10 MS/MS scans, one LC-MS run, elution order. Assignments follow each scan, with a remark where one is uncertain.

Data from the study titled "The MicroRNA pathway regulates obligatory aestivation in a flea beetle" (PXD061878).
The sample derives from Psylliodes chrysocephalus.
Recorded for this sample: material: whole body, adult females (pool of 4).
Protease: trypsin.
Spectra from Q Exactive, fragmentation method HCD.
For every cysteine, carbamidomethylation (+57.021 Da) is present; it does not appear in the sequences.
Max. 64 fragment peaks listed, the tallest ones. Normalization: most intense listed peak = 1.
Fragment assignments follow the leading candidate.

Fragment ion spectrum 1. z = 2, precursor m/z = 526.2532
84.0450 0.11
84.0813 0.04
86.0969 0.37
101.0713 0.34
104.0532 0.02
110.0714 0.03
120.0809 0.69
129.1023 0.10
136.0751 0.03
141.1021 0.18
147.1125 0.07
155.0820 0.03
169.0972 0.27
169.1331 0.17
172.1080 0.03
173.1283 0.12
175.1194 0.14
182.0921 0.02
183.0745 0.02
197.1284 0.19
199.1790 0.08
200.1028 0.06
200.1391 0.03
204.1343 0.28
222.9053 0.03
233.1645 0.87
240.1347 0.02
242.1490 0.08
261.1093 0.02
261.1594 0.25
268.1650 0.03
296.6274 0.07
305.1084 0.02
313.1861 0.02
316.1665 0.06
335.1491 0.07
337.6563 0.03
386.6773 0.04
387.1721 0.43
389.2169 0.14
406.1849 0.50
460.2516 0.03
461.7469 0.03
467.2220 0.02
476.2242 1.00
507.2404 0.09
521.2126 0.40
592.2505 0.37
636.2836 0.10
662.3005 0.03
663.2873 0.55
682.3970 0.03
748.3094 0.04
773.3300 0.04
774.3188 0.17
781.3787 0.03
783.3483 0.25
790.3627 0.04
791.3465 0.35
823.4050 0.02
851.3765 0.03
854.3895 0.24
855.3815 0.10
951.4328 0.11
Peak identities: 84.0450 [Q-NH3 immonium], 86.0969 [L/I immonium], 101.0713 [Q immonium], 120.0809 [F immonium], 172.1080 [int(QA-CO)], 175.1194 [y1], 200.1028 [int(QA)], 233.1645 [a2], 242.1490 [int(LQ)], 261.1093 [y4(2+)], 261.1594 [b2], 296.6274 [y5(2+)], 313.1861 [int(LQA)], 335.1491 [y2], 389.2169 [b3], 406.1849 [y3], 460.2516 [b4], 521.2126 [y4], 592.2505 [y5], 663.2873 [y6], 774.3188 [y7-NH3], 791.3465 [y7]
Possible peptides:
#1 FLQAAN[Deamidated]ACR - 99%
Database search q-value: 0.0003
Stretches of unproven order: F1-L2

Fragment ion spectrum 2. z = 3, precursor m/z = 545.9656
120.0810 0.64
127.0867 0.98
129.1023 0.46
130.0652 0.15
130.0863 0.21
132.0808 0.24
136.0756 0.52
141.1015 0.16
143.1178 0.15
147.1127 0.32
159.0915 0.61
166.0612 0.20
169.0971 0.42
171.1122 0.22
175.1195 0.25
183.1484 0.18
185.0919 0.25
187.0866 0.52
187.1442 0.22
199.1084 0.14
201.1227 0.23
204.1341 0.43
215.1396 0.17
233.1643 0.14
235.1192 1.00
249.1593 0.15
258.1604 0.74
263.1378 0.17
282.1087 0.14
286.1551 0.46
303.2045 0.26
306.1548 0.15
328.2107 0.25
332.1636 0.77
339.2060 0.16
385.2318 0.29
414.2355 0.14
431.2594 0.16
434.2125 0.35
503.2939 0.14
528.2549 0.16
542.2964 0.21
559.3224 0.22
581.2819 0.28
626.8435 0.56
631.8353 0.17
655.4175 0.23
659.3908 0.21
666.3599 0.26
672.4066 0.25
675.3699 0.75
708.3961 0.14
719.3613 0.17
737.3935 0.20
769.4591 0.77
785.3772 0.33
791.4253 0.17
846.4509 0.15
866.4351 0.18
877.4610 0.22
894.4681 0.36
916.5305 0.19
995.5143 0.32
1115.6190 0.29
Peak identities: 120.0810 [F immonium], 129.1023 [y1-H2O], 130.0863 [y1-NH3], 147.1127 [y1], 159.0915 [W immonium], 204.1341 [y2], 258.1604 [a2], 286.1551 [b2], 303.2045 [y3], 306.1548 [int(PHA)], 385.2318 [y7(2+)], 414.2355 [y4-NH3], 431.2594 [y4], 434.2125 [int(PHAQ)], 542.2964 [y5-NH3], 559.3224 [y5], 581.2819 [int(PHAQF)], 626.8435 [y11(2+)], 672.4066 [y6], 675.3699 [y12(2+)], 719.3613 [b6], 769.4591 [y7], 866.4351 [b7], 916.5305 [y8], 1115.6190 [y10]
Possible peptides:
#1 VWPHAQFPLQQVGK selected as M+1 - 99%
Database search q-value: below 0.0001
Stretches of unproven order: V1-W2, A5-Q6

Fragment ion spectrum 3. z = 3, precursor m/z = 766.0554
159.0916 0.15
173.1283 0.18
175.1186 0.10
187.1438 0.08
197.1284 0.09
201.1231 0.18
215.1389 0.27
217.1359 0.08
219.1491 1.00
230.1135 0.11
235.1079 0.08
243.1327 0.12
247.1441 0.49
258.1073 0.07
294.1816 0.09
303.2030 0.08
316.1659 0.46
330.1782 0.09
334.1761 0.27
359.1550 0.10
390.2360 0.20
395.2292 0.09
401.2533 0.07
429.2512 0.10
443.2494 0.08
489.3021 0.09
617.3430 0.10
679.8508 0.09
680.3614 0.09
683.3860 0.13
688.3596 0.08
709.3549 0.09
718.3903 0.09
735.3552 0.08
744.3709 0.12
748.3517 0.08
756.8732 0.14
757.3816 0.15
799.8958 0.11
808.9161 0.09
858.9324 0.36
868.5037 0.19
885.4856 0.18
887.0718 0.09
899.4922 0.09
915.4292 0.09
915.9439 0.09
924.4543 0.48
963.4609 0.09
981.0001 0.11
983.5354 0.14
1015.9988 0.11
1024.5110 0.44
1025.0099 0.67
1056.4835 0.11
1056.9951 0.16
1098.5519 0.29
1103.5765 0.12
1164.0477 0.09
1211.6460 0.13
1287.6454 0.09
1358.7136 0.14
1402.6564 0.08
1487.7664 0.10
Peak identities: 173.1283 [int(SI-CO)], 201.1231 [int(SI)], 219.1491 [a2], 230.1135 [int(TQ)], 235.1079 [int(FS)], 247.1441 [b2], 258.1073 [int(QE)], 303.2030 [y3], 316.1659 [b3-H2O], 334.1761 [b3], 359.1550 [int(TQE)], 390.2360 [y4], 429.2512 [b4-H2O], 489.3021 [y5], 679.8508 [y13(2+)], 683.3860 [y7], 744.3709 [y14(2+)], 799.8958 [y15-NH3(2+)], 858.9324 [y16(2+)], 868.5037 [y9], 915.9439 [y17-NH3(2+)], 924.4543 [y17(2+)], 981.0001 [y18(2+)], 983.5354 [y10], 1015.9988 [b19-H2O(2+)], 1024.5110 [y19(2+)], 1025.0099 [b19(2+)], 1098.5519 [y11], 1211.6460 [y12], 1358.7136 [y13], 1487.7664 [y14]
Possible peptides:
#1 VFSIMTQEFLDDGKGHVSGVK selected as M+2 - 99%
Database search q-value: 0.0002
Stretches of unproven order: V1-F2, T6-Q7, G13-K14, G15-H16, V20-K21

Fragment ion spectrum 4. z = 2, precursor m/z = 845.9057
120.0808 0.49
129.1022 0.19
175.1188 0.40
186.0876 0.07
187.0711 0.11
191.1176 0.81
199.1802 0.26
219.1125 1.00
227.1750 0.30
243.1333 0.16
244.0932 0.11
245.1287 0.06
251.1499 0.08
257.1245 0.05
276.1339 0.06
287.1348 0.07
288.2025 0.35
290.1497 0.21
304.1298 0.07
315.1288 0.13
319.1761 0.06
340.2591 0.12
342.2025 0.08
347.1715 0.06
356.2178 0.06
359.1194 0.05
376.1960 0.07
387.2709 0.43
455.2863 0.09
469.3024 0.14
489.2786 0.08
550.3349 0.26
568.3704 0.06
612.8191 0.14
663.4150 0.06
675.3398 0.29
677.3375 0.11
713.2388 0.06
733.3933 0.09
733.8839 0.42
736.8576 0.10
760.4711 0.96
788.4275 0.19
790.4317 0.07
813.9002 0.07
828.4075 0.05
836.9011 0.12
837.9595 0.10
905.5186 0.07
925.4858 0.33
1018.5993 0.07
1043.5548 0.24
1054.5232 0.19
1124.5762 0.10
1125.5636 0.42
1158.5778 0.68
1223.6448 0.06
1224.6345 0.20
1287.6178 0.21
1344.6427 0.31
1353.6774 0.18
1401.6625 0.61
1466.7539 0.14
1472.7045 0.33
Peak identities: 120.0808 [F immonium], 175.1188 [y1], 186.0876 [int(AGG)], 187.0711 [int(GE)], 191.1176 [a2], 219.1125 [b2], 244.0932 [int(GGE)], 276.1339 [int(FAG)], 288.2025 [y2], 290.1497 [b3], 315.1288 [int(AGGE)], 319.1761 [a4], 347.1715 [b4], 359.1194 [int(GGED)], 387.2709 [y3], 550.3349 [y4], 663.4150 [y5], 736.8576 [y14(2+)], 760.4711 [y6], 836.9011 [p-H2O(2+)], 1043.5548 [y9], 1158.5778 [y10], 1287.6178 [y11], 1344.6427 [y12], 1401.6625 [y13], 1472.7045 [y14]
Possible peptides:
#1 AFAGGEDN[Ammonia-loss]GEPLYVIR - 70%
#2 other - 30%

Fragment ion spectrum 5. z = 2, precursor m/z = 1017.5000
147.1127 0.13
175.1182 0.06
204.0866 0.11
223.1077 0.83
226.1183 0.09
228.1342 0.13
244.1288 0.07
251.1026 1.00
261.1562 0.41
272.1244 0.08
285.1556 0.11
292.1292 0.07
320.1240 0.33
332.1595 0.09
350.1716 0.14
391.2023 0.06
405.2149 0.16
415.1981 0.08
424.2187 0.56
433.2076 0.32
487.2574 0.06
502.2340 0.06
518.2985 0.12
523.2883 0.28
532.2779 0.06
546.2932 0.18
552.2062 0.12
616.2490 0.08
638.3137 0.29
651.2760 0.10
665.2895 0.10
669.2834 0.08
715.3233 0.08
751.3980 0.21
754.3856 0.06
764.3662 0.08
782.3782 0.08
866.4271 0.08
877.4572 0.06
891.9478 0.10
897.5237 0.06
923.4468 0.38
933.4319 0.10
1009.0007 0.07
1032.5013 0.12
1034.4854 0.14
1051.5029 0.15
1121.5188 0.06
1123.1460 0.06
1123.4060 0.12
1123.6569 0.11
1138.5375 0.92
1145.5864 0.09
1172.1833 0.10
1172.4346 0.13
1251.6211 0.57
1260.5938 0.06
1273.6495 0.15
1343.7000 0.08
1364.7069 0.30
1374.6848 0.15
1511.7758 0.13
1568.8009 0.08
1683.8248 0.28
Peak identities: 147.1127 [y1], 223.1077 [a2], 244.1288 [y2-NH3], 251.1026 [b2], 261.1562 [y2], 272.1244 [int(VN[Deamidated]G)], 320.1240 [int(N[Deamidated]GF)], 332.1595 [b3-H2O], 350.1716 [b3], 424.2187 [y3], 433.2076 [int(N[Deamidated]GFL)], 523.2883 [y4], 638.3137 [y5], 651.2760 [b6-H2O], 669.2834 [b6], 751.3980 [y6], 764.3662 [b7-H2O], 782.3782 [b7], 866.4271 [y7], 891.9478 [y16(2+)], 923.4468 [y8], 1034.4854 [y9-NH3], 1051.5029 [y9], 1121.5188 [y10-NH3], 1138.5375 [y10], 1251.6211 [y11], 1364.7069 [y12], 1511.7758 [y13], 1568.8009 [y14], 1683.8248 [y15]
Possible peptides:
#1 SYVN[Deamidated]GFLLSQGDIDVYNK selected as M+1 - 90%
Stretches of unproven order: S1-Y2

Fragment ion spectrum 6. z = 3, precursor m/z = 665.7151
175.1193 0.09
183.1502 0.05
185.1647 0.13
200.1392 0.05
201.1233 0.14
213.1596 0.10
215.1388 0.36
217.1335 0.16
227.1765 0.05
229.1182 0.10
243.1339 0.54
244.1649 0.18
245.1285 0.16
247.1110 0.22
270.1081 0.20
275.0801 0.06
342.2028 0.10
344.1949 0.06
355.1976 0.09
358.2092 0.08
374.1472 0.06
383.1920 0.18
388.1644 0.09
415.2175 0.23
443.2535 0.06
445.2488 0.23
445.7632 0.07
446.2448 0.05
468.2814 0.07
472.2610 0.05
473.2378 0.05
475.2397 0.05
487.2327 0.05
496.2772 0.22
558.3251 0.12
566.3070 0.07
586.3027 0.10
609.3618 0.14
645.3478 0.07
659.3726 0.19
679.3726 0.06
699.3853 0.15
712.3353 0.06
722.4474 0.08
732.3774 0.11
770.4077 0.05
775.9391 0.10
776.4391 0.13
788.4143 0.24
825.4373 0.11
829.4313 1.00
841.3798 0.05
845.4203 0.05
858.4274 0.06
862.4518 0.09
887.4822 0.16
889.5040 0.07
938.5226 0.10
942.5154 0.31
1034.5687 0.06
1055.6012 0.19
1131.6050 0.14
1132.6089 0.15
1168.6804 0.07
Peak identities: 175.1193 [y1], 201.1233 [int(VT)], 215.1388 [a2], 227.1765 [int(LL)], 229.1182 [int(EV)], 243.1339 [b2], 270.1081 [int(PGD)], 342.2028 [b3], 355.1976 [int(VTPG)], 383.1920 [int(PGDL)], 415.2175 [y7(2+)], 443.2535 [b4], 475.2397 [y3], 496.2772 [int(PGDLL)], 609.3618 [int(PGDLLI)], 645.3478 [y5], 659.3726 [p-NH3(3+)], 732.3774 [y6], 775.9391 [y14(2+)], 776.4391 [y14(2+) M+1], 825.4373 [b8], 829.4313 [y7], 938.5226 [b9], 942.5154 [y8], 1055.6012 [y9], 1168.6804 [y10]
Possible peptides:
#1 IEVTPGDLLILPSGIYHR selected as M+2 - 90%
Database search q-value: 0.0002
Stretches of unproven order: I1-E2, P5-L8, G14-I15, Y16-H17

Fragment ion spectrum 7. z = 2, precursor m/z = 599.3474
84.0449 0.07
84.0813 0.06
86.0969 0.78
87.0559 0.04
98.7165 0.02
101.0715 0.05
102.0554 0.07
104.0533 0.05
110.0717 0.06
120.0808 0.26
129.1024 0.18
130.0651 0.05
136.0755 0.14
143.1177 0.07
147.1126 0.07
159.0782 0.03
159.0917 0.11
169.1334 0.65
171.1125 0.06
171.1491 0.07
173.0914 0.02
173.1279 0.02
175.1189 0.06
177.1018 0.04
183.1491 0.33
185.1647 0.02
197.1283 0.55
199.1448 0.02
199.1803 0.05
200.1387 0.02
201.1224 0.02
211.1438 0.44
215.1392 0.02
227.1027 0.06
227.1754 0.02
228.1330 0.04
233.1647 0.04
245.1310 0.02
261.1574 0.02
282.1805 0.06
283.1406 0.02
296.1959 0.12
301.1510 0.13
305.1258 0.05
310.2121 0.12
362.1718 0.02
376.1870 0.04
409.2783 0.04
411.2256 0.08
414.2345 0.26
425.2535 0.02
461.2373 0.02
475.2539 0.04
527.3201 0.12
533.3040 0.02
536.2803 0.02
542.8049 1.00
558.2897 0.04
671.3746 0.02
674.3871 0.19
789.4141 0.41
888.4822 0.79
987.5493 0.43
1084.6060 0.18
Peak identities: 84.0813 [K-NH3 immonium], 86.0969 [L/I immonium], 120.0808 [F immonium], 129.1024 [y1-H2O], 147.1126 [y1], 169.1334 [int(PV-CO)], 171.1491 [int(VV-CO)], 183.1491 [a2], 197.1283 [int(PV)], 199.1448 [int(VV)], 199.1803 [int(IL-CO)], 211.1438 [b2], 227.1754 [int(IL)], 233.1647 [int(FI-CO)], 261.1574 [int(FI)], 283.1406 [y3-H2O], 296.1959 [int(PVV)], 301.1510 [y3], 310.2121 [b3], 362.1718 [int(VDF)], 376.1870 [int(DFI)], 409.2783 [b4], 411.2256 [int(PVVD)], 414.2345 [y4], 461.2373 [int(VVDF)], 475.2539 [int(VDFI)], 527.3201 [y5], 542.8049 [y10(2+)], 558.2897 [int(PVVDF)], 671.3746 [b6], 674.3871 [y6], 789.4141 [y7], 888.4822 [y8], 987.5493 [y9], 1084.6060 [y10]
Possible peptides:
#1 LPVVDFILN[Ammonia-loss]GK - 75%
#2 other - 25%

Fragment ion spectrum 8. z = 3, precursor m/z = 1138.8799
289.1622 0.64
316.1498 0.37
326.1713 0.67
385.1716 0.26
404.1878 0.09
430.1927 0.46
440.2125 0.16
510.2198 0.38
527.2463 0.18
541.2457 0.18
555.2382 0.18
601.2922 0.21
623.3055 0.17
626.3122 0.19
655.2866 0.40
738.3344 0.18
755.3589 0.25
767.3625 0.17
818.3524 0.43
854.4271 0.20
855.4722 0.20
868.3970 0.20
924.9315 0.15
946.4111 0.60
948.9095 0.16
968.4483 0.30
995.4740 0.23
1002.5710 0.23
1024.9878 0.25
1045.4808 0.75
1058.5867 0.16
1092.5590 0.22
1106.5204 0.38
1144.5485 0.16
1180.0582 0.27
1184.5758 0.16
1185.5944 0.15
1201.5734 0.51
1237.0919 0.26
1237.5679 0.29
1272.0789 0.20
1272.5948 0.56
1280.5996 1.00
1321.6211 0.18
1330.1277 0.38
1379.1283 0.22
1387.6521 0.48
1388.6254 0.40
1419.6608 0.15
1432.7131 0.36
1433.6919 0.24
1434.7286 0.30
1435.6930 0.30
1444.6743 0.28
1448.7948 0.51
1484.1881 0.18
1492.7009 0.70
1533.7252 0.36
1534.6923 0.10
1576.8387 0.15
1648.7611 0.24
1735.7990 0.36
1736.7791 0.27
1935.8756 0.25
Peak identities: 289.1622 [y2], 316.1498 [b3], 326.1713 [int(PLD)], 404.1878 [y3], 430.1927 [b4], 440.2125 [int(IDNP)], 510.2198 [b5-NH3], 527.2463 [b5], 541.2457 [y4], 601.2922 [y10(2+)], 623.3055 [b6-NH3], 626.3122 [int(PLDVSN)], 655.2866 [y5], 738.3344 [b7-NH3], 755.3589 [b7], 767.3625 [y13(2+)], 818.3524 [y6], 854.4271 [b8], 868.3970 [y15(2+)], 924.9315 [y16(2+)], 946.4111 [y7], 968.4483 [y17(2+)], 1024.9878 [y18(2+)], 1045.4808 [y8], 1106.5204 [y19(2+)], 1144.5485 [y9], 1180.0582 [y20(2+)], 1184.5758 [b11-H2O], 1201.5734 [y10], 1237.0919 [y21(2+)], 1272.0789 [y22-NH3(2+)], 1272.5948 [y11], 1280.5996 [y22(2+)], 1321.6211 [y23-NH3(2+)], 1330.1277 [y23(2+)], 1379.1283 [y24-NH3(2+)], 1387.6521 [y24(2+)], 1419.6608 [y12], 1435.6930 [y25-NH3(2+)], 1484.1881 [y26-NH3(2+)], 1492.7009 [y26(2+)], 1533.7252 [y13], 1648.7611 [y14], 1735.7990 [y15], 1935.8756 [y17]
Possible peptides:
#1 SIDNPLDVSNFYLSLSDNFAGVVQYNHDNR selected as M+1 - 99%
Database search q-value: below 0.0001
Stretches of unproven order: S1-D3, N29-R30

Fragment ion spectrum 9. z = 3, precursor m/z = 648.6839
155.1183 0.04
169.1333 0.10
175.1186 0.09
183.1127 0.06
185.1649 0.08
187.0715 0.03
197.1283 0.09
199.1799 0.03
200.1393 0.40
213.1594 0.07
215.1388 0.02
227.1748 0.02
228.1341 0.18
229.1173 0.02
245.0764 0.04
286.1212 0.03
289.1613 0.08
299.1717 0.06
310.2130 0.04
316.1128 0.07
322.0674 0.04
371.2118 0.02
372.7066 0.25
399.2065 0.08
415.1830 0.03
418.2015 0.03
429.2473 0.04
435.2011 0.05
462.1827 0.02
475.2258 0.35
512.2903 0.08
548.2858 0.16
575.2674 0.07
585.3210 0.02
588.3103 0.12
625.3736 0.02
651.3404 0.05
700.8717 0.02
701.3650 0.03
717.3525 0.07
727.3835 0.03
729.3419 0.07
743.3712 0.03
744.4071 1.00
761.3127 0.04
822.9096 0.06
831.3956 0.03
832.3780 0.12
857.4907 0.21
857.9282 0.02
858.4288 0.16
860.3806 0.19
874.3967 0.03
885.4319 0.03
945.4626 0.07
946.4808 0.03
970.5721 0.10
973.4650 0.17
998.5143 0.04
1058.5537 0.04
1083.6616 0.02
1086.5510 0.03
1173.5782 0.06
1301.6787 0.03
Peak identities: 169.1333 [int(PV-CO)], 175.1186 [y1], 185.1649 [a2], 197.1283 [int(PV)], 199.1799 [int(LI-CO)], 213.1594 [b2], 227.1748 [int(LI)], 286.1212 [int(PGM)], 310.2130 [int(LPV)], 372.7066 [y6(2+)], 399.2065 [int(PGML)], 429.2473 [y7(2+)], 435.2011 [y3], 462.1827 [int(VMCA)], 512.2903 [int(PGMLI)], 548.2858 [y4], 575.2674 [b5], 625.3736 [int(PGMLIL)], 727.3835 [y6-NH3], 729.3419 [b7], 744.4071 [y6], 857.4907 [y7], 860.3806 [b8], 970.5721 [y8], 973.4650 [b9], 1058.5537 [a10], 1083.6616 [y9], 1086.5510 [b10]
Possible peptides:
#1 IVMCAPGMLILPVIMER selected as M+1 - 99%
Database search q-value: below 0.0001
Stretches of unproven order: I1-V2, M3-A5, P6-G7, P12-V13, M15-E16

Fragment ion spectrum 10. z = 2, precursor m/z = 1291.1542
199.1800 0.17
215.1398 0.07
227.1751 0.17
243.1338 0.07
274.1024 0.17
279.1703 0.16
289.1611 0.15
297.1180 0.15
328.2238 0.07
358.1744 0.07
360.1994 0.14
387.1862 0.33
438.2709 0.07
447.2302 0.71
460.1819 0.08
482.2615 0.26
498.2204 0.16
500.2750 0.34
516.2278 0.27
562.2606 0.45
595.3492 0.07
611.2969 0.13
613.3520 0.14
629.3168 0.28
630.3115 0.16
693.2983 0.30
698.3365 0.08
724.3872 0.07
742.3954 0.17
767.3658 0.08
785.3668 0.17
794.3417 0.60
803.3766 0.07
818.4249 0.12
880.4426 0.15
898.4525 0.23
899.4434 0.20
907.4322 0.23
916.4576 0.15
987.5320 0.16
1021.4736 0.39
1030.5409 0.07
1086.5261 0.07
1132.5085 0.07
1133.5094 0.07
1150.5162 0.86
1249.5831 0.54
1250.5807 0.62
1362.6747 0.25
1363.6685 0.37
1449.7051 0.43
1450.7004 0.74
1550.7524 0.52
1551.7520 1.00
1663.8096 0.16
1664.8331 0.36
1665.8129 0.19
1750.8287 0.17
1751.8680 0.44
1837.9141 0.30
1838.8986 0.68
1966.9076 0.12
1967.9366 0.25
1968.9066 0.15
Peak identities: 199.1800 [a2], 215.1398 [int(LT)], 227.1751 [b2], 243.1338 [int(LE)], 274.1024 [int(TGD)], 289.1611 [y2], 328.2238 [b3], 360.1994 [y3], 387.1862 [int(LTGD)], 447.2302 [y4], 482.2615 [b5-H2O], 500.2750 [b5], 562.2606 [y5], 595.3492 [b6-H2O], 613.3520 [b6], 693.2983 [y6], 724.3872 [b7-H2O], 742.3954 [b7], 767.3658 [y14-NH3(2+)], 794.3417 [y7], 898.4525 [b9-H2O], 907.4322 [y8], 916.4576 [b9], 1021.4736 [y9], 1132.5085 [y10-H2O], 1133.5094 [y10-NH3], 1150.5162 [y10], 1249.5831 [y11], 1250.5807 [y11 M+1], 1362.6747 [y12], 1363.6685 [y12 M+1], 1449.7051 [y13], 1450.7004 [y13 M+1], 1550.7524 [y14], 1551.7520 [y14 M+1], 1663.8096 [y15], 1837.9141 [y17], 1966.9076 [y18]
Possible peptides:
#1 ILTGDLESSLTSLVENLTMDSANR selected as M+2 - 99%
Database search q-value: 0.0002
Stretches of unproven order: G4-D5, N23-R24